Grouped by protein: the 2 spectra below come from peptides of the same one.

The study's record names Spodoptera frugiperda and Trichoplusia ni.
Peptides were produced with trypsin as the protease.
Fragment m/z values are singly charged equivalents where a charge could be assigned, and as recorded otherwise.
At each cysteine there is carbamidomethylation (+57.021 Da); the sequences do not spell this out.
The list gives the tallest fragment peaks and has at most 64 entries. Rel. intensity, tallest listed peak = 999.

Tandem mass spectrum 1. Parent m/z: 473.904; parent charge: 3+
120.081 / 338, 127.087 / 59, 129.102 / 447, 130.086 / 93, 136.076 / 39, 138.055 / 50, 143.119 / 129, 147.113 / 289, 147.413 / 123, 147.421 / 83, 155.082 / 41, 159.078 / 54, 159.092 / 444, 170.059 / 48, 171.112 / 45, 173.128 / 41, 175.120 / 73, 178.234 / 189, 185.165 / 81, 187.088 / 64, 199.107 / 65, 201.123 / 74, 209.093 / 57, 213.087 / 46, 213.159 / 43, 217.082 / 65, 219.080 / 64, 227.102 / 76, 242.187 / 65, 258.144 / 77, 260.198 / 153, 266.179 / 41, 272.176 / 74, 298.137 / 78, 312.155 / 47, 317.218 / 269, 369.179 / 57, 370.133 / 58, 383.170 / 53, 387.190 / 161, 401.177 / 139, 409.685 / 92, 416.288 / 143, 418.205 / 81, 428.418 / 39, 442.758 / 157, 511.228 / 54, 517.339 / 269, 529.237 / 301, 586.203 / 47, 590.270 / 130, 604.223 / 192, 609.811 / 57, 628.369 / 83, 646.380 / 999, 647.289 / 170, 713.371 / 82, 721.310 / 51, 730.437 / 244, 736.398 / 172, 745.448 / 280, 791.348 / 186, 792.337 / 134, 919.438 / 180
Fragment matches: {"y1": 147.113, "y2": 260.198, "y3": 317.218, "y4": 416.288, "y5": 517.339, "y6": 646.380, "y7": 745.448, "b2": 217.082, "b7": 604.223, "y1-H2O": 129.102, "y1-NH3": 130.086, "y2-H2O": 242.187, "y6-H2O": 628.369, "internal TVG": 258.144, "internal ETVG": 387.190}
Proposed peptides:
  TDGSAGDAVETVGIK - confident

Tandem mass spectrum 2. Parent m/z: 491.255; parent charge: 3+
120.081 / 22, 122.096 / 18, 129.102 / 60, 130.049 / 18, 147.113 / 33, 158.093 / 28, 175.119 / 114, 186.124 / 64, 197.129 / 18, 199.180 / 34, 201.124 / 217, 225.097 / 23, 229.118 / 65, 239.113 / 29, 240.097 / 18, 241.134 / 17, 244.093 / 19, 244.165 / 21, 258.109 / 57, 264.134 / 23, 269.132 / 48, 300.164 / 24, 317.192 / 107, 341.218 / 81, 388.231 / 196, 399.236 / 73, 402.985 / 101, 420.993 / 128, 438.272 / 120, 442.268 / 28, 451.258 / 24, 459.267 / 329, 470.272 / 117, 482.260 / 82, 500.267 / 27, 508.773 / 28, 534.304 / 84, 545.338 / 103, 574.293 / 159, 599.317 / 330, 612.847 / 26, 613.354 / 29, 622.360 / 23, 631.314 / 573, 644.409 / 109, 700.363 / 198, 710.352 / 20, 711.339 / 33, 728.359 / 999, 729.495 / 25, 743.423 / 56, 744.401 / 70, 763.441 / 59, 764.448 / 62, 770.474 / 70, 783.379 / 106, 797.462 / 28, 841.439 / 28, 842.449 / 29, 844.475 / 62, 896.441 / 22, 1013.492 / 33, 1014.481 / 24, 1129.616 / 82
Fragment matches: {"y1": 175.119, "y3": 317.192, "y4": 388.231, "y5": 459.267, "y6": 574.293, "y7": 631.314, "y8": 744.401, "b3": 399.236, "b4": 470.272, "b5": 599.317, "b5 2+": 300.164, "b6": 728.359, "b7": 841.439, "b9": 1013.492, "y1-NH3": 158.093, "b6-H2O": 710.352, "b6-NH3": 711.339, "a6": 700.363, "internal GDA": 244.093, "internal DAA": 258.109, "b7 M+1": 842.449}
Proposed peptides:
  RELAEELGDAAAAR - confident

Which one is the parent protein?
Pre-mRNA-processing factor 39 isoform X1 (LOC113504863, A0A7E5WSK8, Trichoplusia ni).

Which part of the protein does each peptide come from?
TDGSAGDAVETVGIK (160-174), RELAEELGDAAAAR (891-904).

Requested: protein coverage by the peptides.
The covered part amounts to 29 of 1007 residues (3%).